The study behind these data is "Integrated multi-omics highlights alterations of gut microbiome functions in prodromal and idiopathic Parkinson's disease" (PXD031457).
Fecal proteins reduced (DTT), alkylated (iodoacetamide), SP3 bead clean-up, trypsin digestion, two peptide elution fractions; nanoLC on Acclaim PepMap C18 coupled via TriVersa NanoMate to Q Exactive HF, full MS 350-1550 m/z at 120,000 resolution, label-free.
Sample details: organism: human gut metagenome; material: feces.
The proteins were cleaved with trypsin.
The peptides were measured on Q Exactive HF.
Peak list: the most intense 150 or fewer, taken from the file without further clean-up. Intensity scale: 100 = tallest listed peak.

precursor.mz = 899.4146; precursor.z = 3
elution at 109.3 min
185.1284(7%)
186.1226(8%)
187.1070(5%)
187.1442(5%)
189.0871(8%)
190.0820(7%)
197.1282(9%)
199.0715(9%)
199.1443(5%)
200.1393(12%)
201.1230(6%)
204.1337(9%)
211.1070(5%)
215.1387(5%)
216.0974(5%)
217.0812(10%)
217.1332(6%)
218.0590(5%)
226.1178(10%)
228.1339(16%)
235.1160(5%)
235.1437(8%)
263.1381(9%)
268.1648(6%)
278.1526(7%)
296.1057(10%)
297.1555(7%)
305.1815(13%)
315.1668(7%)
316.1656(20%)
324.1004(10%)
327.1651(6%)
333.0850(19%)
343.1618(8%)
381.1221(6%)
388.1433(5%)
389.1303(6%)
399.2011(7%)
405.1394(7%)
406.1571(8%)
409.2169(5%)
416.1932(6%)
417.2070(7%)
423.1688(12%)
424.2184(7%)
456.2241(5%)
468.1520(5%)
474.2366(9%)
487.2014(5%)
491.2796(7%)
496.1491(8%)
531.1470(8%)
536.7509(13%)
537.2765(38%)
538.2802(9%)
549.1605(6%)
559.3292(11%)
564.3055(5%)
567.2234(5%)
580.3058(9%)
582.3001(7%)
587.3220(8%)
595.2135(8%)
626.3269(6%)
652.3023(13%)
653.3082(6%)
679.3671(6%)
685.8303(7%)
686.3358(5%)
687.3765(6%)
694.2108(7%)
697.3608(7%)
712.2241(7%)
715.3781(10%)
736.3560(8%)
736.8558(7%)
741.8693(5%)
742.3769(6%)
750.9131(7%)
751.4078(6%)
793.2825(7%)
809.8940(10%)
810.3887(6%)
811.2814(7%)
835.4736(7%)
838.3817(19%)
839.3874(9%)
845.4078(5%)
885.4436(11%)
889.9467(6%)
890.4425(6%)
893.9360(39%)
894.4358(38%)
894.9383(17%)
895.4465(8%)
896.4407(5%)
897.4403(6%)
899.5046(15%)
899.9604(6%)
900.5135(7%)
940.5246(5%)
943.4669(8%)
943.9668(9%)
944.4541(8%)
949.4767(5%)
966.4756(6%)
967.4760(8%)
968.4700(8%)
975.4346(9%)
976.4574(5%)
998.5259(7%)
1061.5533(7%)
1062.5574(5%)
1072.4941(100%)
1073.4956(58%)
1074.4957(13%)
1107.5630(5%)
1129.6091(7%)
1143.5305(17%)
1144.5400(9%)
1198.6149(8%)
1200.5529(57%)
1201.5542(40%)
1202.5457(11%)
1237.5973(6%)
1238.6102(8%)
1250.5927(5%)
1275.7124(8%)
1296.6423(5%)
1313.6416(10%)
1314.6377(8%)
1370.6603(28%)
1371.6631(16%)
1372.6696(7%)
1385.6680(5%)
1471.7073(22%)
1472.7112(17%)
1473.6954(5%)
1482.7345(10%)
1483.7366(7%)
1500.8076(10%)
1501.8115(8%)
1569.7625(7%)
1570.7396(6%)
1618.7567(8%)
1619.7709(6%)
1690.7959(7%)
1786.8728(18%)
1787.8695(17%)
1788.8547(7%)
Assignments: y8 at 1072.4941 | y8 isotope at 1073.4956 | y10 at 1200.5529 | y10 isotope at 1201.5542 | y16^2 at 893.9360 | y4 at 537.2765 | y16^2 isotope at 894.4358 | y12 at 1370.6603 | y13 at 1471.7073 | internal PAF at 316.1656 | internal N(deam)GC(cam) at 333.0850 | y6 at 838.3817 | y16 at 1786.8728 | y13 isotope at 1472.7112 | y9 at 1143.5305 | y16 isotope at 1787.8695 | y16^2 2nd isotope at 894.9383 | internal GLG at 228.1339 | y12 isotope at 1371.6631 | y5 at 652.3023 | y8 2nd isotope at 1074.4957 | y8^2 at 536.7509 | internal C(cam)YV at 423.1688 | y11 at 1313.6416 | b2 at 217.0812 | internal C(cam)Y-CO at 296.1057 | internal C(cam)Y at 324.1004 | y14^2 at 809.8940 | internal GAP at 226.1178 | internal YV at 263.1381 | internal PAFTG at 474.2366 | b2-H2O at 199.0715 | y17^2 isotope at 943.9668 | internal VP at 197.1282 | y9 isotope at 1144.5400 | y4 isotope at 538.2802 | y7 at 975.4346 | y6 isotope at 839.3874 | internal YV-CO at 235.1437 | y17^2 at 943.4669 | a2 at 189.0871 | y16^2 3rd isotope at 895.4465 | b5-H2O at 531.1470 | internal N(deam)GC(cam)Y at 496.1491 | internal PAFTGL at 587.3220 | y14 at 1618.7567 | y13^2 at 736.3560 | y11 isotope at 1314.6377 | y12 2nd isotope at 1372.6696 | b7-H2O at 793.2825 | b6-H2O at 694.2108 | y12^2 at 685.8303 | b6 at 712.2241 | y13^2 isotope at 736.8558 | y14 isotope at 1619.7709 | internal VPA at 268.1648 | b5 at 549.1605 | y5 isotope at 653.3082 | internal GC(cam)Y at 381.1221 | y14^2 isotope at 810.3887 | b4 at 389.1303 | internal GC(cam) at 218.0590 | y3 at 409.2169 | y12^2 isotope at 686.3358 | y15^2 at 845.4078 | internal VV at 199.1443
Suggested sequence: DTN(deam)GC(cam)YVVPAFTGLGAPHWDQYAR
ID confidence: strong, 95%
Molecular formula: C121H170N32O37S; Theoretical neutral mass: 2695.2125 Da; Explained intensity: 63%; Neutral mass: 2695.222 Da